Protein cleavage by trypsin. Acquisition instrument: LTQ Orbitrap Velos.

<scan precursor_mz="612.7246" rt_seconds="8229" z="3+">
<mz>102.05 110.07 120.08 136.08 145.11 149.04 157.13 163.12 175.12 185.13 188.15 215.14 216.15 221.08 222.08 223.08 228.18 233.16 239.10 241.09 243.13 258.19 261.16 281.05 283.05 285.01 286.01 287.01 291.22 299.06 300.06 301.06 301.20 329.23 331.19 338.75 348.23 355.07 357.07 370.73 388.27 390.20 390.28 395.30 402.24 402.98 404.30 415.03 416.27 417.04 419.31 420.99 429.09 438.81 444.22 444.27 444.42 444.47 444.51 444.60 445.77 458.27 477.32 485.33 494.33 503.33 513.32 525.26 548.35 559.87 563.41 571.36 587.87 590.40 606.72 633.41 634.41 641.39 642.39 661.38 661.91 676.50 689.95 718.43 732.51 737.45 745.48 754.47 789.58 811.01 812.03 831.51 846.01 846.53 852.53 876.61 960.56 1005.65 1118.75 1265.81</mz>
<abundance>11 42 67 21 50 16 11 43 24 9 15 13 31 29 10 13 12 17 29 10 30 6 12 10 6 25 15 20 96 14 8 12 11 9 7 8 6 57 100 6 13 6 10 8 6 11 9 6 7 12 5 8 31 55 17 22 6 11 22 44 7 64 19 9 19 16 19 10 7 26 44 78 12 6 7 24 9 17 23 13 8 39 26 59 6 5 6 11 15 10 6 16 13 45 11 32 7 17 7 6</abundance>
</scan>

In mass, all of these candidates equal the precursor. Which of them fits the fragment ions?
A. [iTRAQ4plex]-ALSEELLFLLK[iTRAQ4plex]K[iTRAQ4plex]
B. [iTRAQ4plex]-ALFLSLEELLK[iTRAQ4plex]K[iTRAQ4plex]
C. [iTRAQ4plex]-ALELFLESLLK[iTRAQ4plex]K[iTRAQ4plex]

Best fit: C

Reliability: near certain, 99%
Interpreted peaks:
291.22  y1
563.41  y2
676.50  y3
338.75  y3²⁺
789.58  y4
395.30  y4²⁺
876.61  y5
438.81  y5²⁺
1005.65  y6
503.33  y6²⁺
1118.75  y7
559.87  y7²⁺
1265.81  y8
633.41  y8²⁺
689.95  y9²⁺
754.47  y10²⁺
811.01  y11²⁺
216.15  b1
329.23  b2
458.27  b3
571.36  b4
718.43  b5
831.51  b6
960.56  b7
494.33  y6-H2O²⁺
188.15  a1
606.72  precursor-H2O³⁺
215.14  internal LE-CO
233.16  internal LF-CO
243.13  internal LE
261.16  internal LF
390.20  internal ELF
102.05  imm. E
120.08  imm. F
145.11  whole tag